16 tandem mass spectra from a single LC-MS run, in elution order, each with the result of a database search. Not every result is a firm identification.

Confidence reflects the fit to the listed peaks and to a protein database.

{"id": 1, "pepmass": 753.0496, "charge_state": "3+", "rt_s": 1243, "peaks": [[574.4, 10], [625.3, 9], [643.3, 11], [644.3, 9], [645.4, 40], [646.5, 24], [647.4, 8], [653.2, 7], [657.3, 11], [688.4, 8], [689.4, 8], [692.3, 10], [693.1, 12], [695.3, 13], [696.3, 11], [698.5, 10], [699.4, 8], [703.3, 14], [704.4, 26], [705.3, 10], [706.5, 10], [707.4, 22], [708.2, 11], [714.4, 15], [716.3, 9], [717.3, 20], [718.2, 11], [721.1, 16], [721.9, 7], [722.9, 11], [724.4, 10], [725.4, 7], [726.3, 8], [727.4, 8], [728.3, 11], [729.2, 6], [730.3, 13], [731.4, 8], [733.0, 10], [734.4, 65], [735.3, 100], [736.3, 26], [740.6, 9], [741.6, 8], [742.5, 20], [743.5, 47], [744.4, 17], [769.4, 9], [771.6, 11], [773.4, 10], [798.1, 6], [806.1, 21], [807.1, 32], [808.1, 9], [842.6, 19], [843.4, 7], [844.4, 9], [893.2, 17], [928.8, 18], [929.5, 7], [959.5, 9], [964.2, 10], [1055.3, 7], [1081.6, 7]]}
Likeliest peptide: DAAAAATAAKPAASQDAQPASSGVK as its M+2 isotope
Certainty: firm
Assigned peaks:
  625.3 b8-18
  643.3 b8 or y21^3
  645.4 y7
  706.5 b16^2
  707.4 y15^2
  714.4 b9
  771.6 y16^2
  773.4 y8
  806.1 b18^2
  807.1 y17^2
  842.6 b10 or y18^2
  844.4 y9
  893.2 y19^2
  928.8 y20^2
  959.5 y10
  964.2 y21^2
  1055.3 b24^2
  1081.6 b13

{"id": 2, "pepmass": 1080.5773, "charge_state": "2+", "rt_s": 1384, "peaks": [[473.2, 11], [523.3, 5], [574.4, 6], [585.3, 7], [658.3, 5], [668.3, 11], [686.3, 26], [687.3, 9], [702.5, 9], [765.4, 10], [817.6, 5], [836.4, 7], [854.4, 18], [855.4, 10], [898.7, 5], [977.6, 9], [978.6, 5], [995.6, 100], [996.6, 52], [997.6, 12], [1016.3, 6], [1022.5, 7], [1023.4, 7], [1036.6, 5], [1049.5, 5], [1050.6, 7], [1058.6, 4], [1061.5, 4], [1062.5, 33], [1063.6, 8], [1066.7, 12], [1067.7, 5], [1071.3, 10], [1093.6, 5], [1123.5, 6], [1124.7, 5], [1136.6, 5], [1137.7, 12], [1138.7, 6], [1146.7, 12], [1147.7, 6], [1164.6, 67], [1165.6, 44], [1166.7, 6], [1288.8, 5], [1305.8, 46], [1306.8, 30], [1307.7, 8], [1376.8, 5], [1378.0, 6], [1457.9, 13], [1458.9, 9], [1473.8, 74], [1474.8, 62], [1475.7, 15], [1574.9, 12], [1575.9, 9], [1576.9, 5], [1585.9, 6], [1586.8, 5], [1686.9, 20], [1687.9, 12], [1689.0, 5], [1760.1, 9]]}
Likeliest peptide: KAAEGGATPAPAAAPPVGATPASAK as its M+1 isotope
Certainty: firm
Assigned peaks:
  473.2 y5
  574.4 y6
  585.3 b7
  658.3 a8
  668.3 b8-18
  686.3 b8
  687.3 b8 iso1
  702.5 y8
  765.4 b9-18
  836.4 b10-18
  854.4 b10
  855.4 b10 iso1
  898.7 y10
  977.6 y11-18
  995.6 y11
  996.6 y11 iso1
  1022.5 b12
  1066.7 y12
  1067.7 y12 iso1
  1071.3 prec-18^2
  1093.6 b13
  1136.6 a14
  1137.7 y13
  1138.7 y13 iso1
  1146.7 b14-18
  1164.6 b14
  1165.6 b14 iso1
  1288.8 y15-17
  1305.8 y15
  1306.8 y15 iso1
  1376.8 y16
  1457.9 b17
  1458.9 b17 iso1
  1473.8 y17
  1474.8 y17 iso1
  1574.9 y18
  1575.9 y18 iso1
  1585.9 b19
  1586.8 b19 iso1
  1686.9 b20
  1687.9 b20 iso1
  1760.1 y21

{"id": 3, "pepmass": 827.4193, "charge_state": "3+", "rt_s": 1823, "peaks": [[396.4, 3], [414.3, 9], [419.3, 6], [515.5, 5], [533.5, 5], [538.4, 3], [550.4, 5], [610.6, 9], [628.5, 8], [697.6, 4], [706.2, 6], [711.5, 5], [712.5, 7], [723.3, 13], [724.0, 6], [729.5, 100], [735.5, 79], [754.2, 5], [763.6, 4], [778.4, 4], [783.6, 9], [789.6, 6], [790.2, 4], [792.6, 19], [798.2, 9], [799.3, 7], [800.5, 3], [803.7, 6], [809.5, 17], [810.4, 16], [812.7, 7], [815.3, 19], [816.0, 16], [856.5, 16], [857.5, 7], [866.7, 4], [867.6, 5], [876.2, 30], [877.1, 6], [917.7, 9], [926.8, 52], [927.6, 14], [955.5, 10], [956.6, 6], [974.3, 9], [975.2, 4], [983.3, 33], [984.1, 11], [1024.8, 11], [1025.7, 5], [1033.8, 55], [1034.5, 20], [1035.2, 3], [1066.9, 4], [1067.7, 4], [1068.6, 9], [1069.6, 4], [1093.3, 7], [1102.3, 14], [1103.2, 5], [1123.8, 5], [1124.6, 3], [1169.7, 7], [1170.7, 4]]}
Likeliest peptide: LYHTLTGVC(cam)QHTLVGHEGEISK as its M+1 isotope
Certainty: firm
Assigned peaks:
  414.3 b3
  533.5 y5
  628.5 b5
  711.5 b6-18
  729.5 b6
  735.5 y20^3
  798.2 y14^2
  812.7 b14^2
  856.5 y8
  857.5 y8 iso1
  876.2 y16^2
  917.7 y17-18^2
  926.8 y17^2
  955.5 y9
  956.6 y9 iso1
  974.3 b17^2 or y18-18^2
  983.3 y18^2
  1024.8 y19-18^2
  1033.8 y19^2
  1068.6 y10
  1069.6 y10 iso1
  1102.3 y20^2
  1123.8 b20^2
  1169.7 y11
  1170.7 y11 iso1

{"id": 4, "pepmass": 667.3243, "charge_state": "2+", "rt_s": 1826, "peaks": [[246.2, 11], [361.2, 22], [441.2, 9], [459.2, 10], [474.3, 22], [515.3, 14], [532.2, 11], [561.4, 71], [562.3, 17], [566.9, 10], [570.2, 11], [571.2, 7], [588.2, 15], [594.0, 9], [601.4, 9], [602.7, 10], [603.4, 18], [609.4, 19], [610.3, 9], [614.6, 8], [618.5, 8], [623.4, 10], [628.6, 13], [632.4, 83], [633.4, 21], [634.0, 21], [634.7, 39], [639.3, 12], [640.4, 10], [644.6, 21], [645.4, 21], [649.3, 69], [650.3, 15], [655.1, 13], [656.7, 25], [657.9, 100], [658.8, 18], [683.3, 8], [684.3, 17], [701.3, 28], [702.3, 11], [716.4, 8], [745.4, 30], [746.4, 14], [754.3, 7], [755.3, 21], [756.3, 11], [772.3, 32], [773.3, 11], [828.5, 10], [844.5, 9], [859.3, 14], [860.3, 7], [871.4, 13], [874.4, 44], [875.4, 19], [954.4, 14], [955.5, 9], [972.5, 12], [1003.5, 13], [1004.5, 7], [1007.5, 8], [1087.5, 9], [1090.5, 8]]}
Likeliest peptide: GANSEEIASLDAR as its M+1 isotope
Certainty: firm
Assigned peaks:
  246.2 y2
  361.2 y3
  441.2 b5-18
  459.2 b5
  474.3 y4
  561.4 y5
  562.3 y5 iso1
  570.2 b6-18
  588.2 b6
  632.4 y6
  633.4 y6 iso1
  657.9 prec-18^2
  683.3 b7-18
  684.3 b7-17
  701.3 b7
  702.3 b7 iso1
  745.4 y7
  746.4 y7 iso1
  754.3 b8-18
  755.3 b8-17
  756.3 b8-17 iso1
  772.3 b8
  773.3 b8 iso1
  859.3 b9
  860.3 b9 iso1
  874.4 y8
  875.4 y8 iso1
  954.4 b10-18
  972.5 b10
  1003.5 y9
  1004.5 y9 iso1
  1087.5 b11
  1090.5 y10

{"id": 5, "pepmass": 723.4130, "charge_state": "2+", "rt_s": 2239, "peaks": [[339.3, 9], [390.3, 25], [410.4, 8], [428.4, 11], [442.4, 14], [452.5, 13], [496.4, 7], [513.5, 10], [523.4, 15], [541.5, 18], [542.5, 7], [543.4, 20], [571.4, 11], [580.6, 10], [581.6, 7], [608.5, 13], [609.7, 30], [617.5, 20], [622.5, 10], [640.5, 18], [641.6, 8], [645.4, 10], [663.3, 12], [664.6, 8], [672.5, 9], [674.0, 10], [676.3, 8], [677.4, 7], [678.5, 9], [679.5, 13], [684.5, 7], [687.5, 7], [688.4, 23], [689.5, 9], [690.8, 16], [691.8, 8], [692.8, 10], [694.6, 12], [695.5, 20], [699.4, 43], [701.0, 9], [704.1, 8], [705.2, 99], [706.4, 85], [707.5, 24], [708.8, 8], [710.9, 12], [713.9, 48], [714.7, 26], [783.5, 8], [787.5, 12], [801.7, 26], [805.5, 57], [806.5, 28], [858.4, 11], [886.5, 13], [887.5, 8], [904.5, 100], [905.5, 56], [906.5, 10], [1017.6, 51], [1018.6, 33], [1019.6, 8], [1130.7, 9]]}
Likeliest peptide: VGASLIVVYTHTGK as its M+1 isotope
Certainty: firm
Assigned peaks:
  410.4 b5-18
  428.4 b5
  442.4 y4
  513.5 a6
  523.4 b6-18
  541.5 b6
  542.5 b6 iso1
  543.4 y5
  622.5 b7-18
  640.5 b7
  641.6 b7 iso1
  688.4 y6-18
  689.5 y6-18 iso1
  713.9 prec-18^2
  805.5 y7
  806.5 y7 iso1
  886.5 y8-18
  904.5 y8
  905.5 y8 iso1
  1017.6 y9
  1018.6 y9 iso1
  1130.7 y10

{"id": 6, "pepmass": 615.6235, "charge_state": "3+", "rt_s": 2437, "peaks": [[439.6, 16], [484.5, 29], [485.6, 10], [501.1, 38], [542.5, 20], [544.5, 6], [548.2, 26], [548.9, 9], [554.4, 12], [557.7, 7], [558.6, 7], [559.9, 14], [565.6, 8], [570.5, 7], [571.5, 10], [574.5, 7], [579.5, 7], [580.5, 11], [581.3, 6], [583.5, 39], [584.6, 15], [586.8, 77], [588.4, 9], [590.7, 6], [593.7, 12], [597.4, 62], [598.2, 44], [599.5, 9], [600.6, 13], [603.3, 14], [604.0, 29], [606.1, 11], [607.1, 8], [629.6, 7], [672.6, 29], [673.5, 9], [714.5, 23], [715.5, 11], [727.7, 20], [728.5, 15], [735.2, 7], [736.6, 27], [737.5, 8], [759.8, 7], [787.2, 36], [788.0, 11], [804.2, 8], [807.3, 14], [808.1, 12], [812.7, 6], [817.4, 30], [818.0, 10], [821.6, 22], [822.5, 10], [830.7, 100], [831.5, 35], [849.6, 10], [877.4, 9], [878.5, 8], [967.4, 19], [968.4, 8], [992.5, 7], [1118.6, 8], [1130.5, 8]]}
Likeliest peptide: SPSTQSYTDYMVSLHK as its M+1 isotope
Certainty: firm
Assigned peaks:
  439.6 y7^2
  484.5 b9^2 or y4
  501.1 b5
  570.5 b6-18
  583.5 y5
  584.6 y5 iso1
  586.8 y15^3
  588.4 b6
  672.6 y11^2
  714.5 y6
  715.5 y6 iso1
  736.6 y12^2
  787.2 y13^2
  830.7 y14^2
  849.6 b15^2
  877.4 y7
  967.4 b9
  968.4 b9 iso1
  992.5 y8
  1130.5 b10

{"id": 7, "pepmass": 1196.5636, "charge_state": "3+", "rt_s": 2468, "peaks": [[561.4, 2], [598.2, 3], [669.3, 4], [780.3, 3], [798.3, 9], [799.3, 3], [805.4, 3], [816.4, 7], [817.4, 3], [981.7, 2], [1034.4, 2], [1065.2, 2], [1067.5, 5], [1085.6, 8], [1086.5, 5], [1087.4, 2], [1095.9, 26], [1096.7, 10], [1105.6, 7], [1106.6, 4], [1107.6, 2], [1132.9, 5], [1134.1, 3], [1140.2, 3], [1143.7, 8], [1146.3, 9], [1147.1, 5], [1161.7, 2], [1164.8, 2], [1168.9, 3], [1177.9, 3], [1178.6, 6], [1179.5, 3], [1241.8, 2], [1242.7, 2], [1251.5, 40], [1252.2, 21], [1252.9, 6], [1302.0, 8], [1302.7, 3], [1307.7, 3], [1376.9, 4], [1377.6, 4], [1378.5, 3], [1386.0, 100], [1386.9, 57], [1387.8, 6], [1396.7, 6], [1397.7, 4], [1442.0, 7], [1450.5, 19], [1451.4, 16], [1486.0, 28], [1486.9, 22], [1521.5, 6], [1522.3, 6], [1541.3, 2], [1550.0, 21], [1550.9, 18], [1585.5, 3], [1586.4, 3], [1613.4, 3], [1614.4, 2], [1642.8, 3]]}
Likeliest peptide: ASGSGGAGAAEPATPLTPMRPSGTGVSDAGGDEDVVTSR as its M+2 isotope
Certainty: good
Assigned peaks:
  561.4 y5
  598.2 b9-18
  669.3 b10-18
  798.3 b11-18
  799.3 b11-18 iso1
  805.4 y7
  816.4 b11
  817.4 b11 iso1
  981.7 y20^2
  1034.4 y10
  1067.5 b14-18
  1085.6 b14
  1086.5 b14 iso1
  1095.9 y22^2
  1105.6 y11
  1106.6 y11 iso1
  1140.2 b26^2
  1146.3 y23^2
  1251.5 y25^2
  1307.7 y13
  1386.0 y28^2
  1396.7 b17
  1397.7 b17 iso1
  1450.5 y29^2
  1486.0 y30^2
  1521.5 y31^2
  1550.0 y32^2
  1585.5 y33^2

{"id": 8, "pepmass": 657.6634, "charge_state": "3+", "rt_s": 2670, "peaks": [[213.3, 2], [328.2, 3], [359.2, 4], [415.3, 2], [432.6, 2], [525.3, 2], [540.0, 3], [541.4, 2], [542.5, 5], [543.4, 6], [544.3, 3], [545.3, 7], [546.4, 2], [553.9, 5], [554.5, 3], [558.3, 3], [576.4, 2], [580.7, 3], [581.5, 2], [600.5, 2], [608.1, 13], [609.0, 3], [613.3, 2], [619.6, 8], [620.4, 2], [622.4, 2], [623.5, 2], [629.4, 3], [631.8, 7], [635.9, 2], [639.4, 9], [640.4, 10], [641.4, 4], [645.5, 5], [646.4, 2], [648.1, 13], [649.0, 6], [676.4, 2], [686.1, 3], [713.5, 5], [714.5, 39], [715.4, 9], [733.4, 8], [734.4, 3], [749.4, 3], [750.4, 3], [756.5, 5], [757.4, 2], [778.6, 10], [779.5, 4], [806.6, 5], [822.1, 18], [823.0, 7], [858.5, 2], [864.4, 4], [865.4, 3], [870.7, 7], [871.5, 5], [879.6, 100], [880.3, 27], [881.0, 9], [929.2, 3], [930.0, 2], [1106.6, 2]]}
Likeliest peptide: LVDSQGRPPGVMGMWPSR as its M+1 isotope
Certainty: firm
Assigned peaks:
  213.3 b2
  328.2 b3
  359.2 y3
  415.3 b4
  525.3 b5-18
  543.4 b5
  544.3 b5 iso1
  545.3 y4
  546.4 y4 iso1
  553.9 b11^2
  608.1 y11^2
  619.6 b12^2
  648.1 b13^2
  686.1 y12^2
  713.5 b14^2
  714.5 y13^2
  733.4 y6
  734.4 y6 iso1
  756.5 b7
  757.4 b7 iso1
  778.6 y14^2
  806.6 b15^2
  822.1 y15^2
  864.4 y7
  865.4 y7 iso1
  879.6 y16^2
  929.2 y17^2
  1106.6 b11

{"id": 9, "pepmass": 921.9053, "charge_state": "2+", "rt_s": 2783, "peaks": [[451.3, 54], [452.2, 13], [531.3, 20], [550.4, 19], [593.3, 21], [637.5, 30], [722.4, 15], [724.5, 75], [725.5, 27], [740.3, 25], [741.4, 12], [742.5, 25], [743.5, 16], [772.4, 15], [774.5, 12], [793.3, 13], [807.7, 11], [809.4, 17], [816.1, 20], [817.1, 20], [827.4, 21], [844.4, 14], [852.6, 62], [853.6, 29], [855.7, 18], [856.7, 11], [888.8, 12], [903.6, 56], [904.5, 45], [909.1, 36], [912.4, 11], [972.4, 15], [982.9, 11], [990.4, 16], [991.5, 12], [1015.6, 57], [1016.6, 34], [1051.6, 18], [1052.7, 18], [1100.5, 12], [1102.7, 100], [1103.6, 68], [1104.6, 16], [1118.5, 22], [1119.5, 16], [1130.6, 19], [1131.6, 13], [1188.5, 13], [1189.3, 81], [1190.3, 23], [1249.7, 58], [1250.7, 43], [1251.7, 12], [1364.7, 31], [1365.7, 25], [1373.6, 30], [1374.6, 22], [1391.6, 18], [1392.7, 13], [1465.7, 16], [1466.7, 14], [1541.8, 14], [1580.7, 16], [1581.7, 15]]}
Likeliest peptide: C(cam)TDTDFSYQSSVYLR as its M+1 isotope
Certainty: firm
Assigned peaks:
  451.3 y3
  452.2 y3 iso1
  550.4 y4
  593.3 b5
  637.5 y5
  722.4 b6-18
  724.5 y6
  725.5 y6 iso1
  740.3 b6
  741.4 b6 iso1
  809.4 b7-18
  827.4 b7
  852.6 y7
  853.6 y7 iso1
  912.4 prec-18^2
  972.4 b8-18
  990.4 b8
  991.5 b8 iso1
  1015.6 y8
  1016.6 y8 iso1
  1100.5 b9-18
  1102.7 y9
  1103.6 y9 iso1
  1118.5 b9
  1119.5 b9 iso1
  1188.5 b10-17
  1249.7 y10
  1250.7 y10 iso1
  1364.7 y11
  1365.7 y11 iso1
  1373.6 b12-18
  1391.6 b12
  1392.7 b12 iso1
  1465.7 y12
  1466.7 y12 iso1
  1580.7 y13
  1581.7 y13 iso1

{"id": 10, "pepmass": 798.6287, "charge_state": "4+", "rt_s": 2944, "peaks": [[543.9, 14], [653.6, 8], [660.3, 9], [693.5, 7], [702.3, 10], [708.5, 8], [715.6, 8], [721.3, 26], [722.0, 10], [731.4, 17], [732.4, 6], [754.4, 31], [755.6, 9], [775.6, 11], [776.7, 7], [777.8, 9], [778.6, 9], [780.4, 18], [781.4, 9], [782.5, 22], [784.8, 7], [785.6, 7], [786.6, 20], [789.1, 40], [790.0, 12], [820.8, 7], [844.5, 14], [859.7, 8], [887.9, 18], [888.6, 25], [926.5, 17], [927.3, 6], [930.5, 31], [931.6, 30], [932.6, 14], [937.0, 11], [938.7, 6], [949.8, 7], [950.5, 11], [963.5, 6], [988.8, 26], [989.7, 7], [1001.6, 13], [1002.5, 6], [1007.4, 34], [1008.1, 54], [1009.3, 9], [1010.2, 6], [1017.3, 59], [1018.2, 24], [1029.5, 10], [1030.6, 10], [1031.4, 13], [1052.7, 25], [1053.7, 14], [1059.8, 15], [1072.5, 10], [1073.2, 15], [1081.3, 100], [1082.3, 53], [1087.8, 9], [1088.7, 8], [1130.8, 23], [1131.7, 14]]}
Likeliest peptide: VAGDADMAAQVGAGNSGYFDLVDHDKLPAER as its M+2 isotope
Certainty: good
Runners-up: VAGDADMAAQVGAGN(deam)SGYFDLVDHDKLPAER as its M+1 isotope (speculative)
Assigned peaks for the first candidate:
  660.3 b7
  708.5 b16^2
  731.4 b8
  732.4 b8 iso1
  754.4 y21^3
  859.7 y14^2
  887.9 y15^2 or y25^3
  930.5 b10
  988.8 y17^2
  1007.4 y29^3
  1017.3 y18^2
  1029.5 b11
  1052.7 y19^2
  1081.3 y20^2
  1130.8 y21^2

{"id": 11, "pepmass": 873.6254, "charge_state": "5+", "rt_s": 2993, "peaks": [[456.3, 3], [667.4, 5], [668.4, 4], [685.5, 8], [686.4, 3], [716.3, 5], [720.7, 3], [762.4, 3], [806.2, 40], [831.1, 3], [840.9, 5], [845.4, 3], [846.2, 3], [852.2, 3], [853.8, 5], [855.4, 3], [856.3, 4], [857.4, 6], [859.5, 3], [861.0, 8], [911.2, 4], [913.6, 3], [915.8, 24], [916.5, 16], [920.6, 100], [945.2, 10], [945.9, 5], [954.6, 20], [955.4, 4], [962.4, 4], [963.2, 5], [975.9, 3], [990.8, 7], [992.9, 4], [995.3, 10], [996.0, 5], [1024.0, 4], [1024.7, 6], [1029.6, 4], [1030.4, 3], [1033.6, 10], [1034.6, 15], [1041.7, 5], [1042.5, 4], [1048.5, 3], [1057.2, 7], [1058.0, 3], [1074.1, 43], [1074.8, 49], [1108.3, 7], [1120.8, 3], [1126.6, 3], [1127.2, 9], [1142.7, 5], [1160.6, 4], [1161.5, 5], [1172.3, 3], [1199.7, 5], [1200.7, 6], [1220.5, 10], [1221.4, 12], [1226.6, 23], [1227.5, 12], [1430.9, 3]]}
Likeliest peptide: TQGVEAVPTTGTPFDPNIHDAIMREPSNSHPDGTVLQEFR as its M+3 isotope
Certainty: fair
Assigned peaks:
  667.4 b7-18
  685.5 b7
  686.4 b7 iso1
  954.6 y25^3
  1074.1 y28^3
  1074.8 b21^2
  1161.5 y10
  1221.4 b13-18
  1226.6 y33^3
  1430.9 y25^2

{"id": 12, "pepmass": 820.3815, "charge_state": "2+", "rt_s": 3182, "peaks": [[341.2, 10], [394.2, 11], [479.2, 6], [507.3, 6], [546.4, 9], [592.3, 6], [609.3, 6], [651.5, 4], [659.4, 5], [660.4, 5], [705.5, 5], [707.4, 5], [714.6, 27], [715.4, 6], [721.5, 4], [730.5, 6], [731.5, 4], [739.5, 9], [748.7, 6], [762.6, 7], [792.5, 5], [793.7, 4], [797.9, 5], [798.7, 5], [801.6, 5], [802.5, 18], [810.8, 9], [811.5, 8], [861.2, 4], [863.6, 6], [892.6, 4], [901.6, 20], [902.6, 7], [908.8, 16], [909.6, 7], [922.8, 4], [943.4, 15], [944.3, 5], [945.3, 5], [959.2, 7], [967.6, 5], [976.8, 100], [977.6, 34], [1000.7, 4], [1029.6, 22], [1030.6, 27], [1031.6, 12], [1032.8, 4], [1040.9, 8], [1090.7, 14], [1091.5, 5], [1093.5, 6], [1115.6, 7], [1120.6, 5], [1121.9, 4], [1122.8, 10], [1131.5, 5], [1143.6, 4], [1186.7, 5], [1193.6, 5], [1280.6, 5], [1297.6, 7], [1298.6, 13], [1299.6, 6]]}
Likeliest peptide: WGSDYPAMALGWQR as its M+2 isotope
Certainty: fair
Assigned peaks:
  546.4 y4
  609.3 b5
  659.4 y5
  730.5 y6
  1029.6 y9
  1131.5 b11-18

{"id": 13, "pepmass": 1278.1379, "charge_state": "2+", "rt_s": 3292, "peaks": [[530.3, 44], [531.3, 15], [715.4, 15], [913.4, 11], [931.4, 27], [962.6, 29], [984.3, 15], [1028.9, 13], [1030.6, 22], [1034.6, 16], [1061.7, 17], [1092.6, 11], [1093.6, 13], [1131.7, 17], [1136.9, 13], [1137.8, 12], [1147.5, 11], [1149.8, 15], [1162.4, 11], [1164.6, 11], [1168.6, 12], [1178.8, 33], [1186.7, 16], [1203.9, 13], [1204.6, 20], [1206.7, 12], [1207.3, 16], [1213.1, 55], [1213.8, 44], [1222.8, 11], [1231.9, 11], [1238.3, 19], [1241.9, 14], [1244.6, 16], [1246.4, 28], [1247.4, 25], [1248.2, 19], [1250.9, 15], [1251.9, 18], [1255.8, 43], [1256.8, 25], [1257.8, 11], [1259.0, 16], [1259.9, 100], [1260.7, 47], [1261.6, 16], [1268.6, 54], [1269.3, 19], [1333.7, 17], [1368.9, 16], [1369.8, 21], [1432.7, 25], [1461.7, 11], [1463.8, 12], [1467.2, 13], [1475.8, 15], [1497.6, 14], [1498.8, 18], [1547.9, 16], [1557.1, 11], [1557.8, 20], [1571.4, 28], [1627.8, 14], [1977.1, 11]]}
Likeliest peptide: ETGIC(cam)PIREELYAQTFDELIR as its M+2 isotope
Certainty: tentative
Runners-up: ETGIC(cam)PIREELYAQ(deam)TFDELIR as its M+1 isotope (speculative)
Assigned peaks for the first candidate:
  530.3 y4
  531.3 y4 iso1
  1092.6 y9
  1168.6 b10-17
  1213.1 y20^2
  1255.8 y10
  1256.8 y10 iso1
  1368.9 y11
  1461.7 b12
  1497.6 y12

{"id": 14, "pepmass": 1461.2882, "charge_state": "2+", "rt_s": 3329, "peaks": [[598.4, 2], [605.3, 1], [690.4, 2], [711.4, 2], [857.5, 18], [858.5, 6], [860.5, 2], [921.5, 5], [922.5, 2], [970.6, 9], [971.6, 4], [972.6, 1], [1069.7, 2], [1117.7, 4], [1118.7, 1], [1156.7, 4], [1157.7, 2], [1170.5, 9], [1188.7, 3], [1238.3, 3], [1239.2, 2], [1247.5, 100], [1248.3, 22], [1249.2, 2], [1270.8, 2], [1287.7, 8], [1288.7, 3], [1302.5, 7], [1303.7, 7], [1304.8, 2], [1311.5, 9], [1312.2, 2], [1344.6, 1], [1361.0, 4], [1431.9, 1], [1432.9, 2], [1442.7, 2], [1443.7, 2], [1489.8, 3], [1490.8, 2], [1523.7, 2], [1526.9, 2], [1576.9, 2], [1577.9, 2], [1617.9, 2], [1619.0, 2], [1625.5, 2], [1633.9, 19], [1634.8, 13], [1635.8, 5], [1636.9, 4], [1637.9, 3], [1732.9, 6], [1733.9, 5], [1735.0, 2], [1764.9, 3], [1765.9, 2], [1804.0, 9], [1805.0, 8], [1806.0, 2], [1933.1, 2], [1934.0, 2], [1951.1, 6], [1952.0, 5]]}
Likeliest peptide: TVVQPGPGGGAPVAVGSGEFSVLPC(cam)QLVLK as its M+1 isotope
Certainty: firm
Assigned peaks:
  857.5 y7
  858.5 y7 iso1
  921.5 b11
  922.5 b11 iso1
  970.6 y8
  971.6 y8 iso1
  1117.7 b13
  1118.7 b13 iso1
  1156.7 y10
  1157.7 y10 iso1
  1170.5 y24^2 or b14-18
  1188.7 b14
  1238.3 y26-18^2
  1247.5 y26^2
  1287.7 b15
  1288.7 b15 iso1
  1303.7 y11
  1304.8 y11 iso1
  1311.5 y27^2
  1361.0 y28^2
  1432.9 y12
  1489.8 y13
  1490.8 y13 iso1
  1576.9 y14
  1577.9 y14 iso1
  1633.9 y15
  1634.8 y15 iso1
  1732.9 y16
  1733.9 y16 iso1
  1764.9 b20
  1765.9 b20 iso1
  1804.0 y17
  1805.0 y17 iso1
  1933.1 b22-18
  1951.1 b22
  1952.0 b22 iso1

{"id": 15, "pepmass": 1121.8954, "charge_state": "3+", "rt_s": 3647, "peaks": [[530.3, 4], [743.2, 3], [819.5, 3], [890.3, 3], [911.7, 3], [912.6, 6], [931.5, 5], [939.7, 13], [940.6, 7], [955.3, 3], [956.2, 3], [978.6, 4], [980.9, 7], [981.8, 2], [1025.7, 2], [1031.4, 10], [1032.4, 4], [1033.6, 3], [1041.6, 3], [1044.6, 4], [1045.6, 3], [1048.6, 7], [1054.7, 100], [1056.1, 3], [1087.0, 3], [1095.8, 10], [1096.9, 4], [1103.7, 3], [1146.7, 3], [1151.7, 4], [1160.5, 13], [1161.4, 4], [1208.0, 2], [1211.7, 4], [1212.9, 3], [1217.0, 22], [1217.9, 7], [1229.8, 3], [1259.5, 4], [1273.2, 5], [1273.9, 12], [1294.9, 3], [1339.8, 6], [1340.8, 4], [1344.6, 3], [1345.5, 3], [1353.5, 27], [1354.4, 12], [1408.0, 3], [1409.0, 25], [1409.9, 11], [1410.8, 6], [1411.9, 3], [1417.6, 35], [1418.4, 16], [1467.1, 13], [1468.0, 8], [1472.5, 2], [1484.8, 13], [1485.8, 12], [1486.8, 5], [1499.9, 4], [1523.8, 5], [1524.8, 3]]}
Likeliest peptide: SDPMVQC(cam)IIEETGEHIIAGAGELHLEIC(cam)LK as its M+1 isotope
Certainty: good
Assigned peaks:
  530.3 b5
  912.6 y7
  931.5 b8
  980.9 y18^2
  1025.7 y8
  1031.4 y19^2
  1044.6 b9
  1045.6 b9 iso1
  1095.8 y20^2
  1160.5 y21^2 or b22-18^2
  1211.7 y10
  1217.0 y22^2
  1273.2 y23^2
  1339.8 y12
  1340.8 y12 iso1
  1353.5 y24^2
  1417.6 y25^2
  1467.1 y26^2
  1472.5 b27^2

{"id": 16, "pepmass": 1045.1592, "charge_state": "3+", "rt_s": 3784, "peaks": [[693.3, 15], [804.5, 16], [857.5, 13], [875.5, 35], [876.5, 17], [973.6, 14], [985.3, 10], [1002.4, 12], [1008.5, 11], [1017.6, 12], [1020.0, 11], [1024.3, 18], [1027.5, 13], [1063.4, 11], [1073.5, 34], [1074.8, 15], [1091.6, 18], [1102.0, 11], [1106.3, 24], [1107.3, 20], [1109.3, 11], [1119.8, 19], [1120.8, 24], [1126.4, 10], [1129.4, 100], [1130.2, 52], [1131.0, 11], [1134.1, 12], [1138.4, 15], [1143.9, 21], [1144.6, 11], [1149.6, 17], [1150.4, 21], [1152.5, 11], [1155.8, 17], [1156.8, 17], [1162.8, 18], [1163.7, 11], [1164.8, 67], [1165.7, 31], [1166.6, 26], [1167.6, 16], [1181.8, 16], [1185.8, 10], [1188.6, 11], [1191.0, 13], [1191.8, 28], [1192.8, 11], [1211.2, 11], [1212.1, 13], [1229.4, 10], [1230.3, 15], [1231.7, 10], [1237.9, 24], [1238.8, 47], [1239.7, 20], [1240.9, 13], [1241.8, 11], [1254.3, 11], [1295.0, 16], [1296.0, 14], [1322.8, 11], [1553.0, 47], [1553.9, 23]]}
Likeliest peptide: DVISELFAPYMEDGTIIAGTDSITC(cam)NGNK as its M+2 isotope
Certainty: good
Assigned peaks:
  693.3 y6
  804.5 b7
  857.5 b8-18
  875.5 b8
  876.5 b8 iso1
  1008.5 y9
  1091.6 y10-18
  1129.4 y21^2
  1164.8 y22^2
  1295.0 y24^2

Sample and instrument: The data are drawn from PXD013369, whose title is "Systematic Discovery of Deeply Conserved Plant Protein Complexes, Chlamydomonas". Sample from Chlamydomonas reinhardtii. Sample conditions: run type: fraction series; material: whole cells; fraction: 50. Digested with trypsin. Fragmentation | CID. Fragment tolerance: 0.5 m/z.